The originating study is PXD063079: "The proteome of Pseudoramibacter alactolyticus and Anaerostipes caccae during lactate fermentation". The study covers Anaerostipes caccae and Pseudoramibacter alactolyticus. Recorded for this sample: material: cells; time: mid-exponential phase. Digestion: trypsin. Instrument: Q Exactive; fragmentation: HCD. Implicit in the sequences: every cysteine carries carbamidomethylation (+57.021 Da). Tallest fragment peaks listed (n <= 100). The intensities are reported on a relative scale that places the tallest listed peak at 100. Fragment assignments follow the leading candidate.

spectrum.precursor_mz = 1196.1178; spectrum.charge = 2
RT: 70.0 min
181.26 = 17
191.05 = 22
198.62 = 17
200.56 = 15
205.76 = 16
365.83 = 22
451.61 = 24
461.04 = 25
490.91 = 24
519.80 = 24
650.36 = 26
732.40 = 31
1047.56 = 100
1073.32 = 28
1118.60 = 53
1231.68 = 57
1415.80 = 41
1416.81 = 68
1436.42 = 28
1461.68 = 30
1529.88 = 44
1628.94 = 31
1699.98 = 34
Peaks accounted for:
ion	m/z
y7	732.40
y10	1047.56
y11	1118.60
y12	1231.68
y14	1415.80
y14 iso1	1416.81
Call: AM(ox)NEGNEVIAILAPAFVGQFGPK as its M+2 isotope (confidence 50%) or AM(ox)NEGN(deam)EVIAILAPAFVGQFGPK as its M+1 isotope (confidence 5%)
Observed mass: 2390.221 Da (M+2 peak)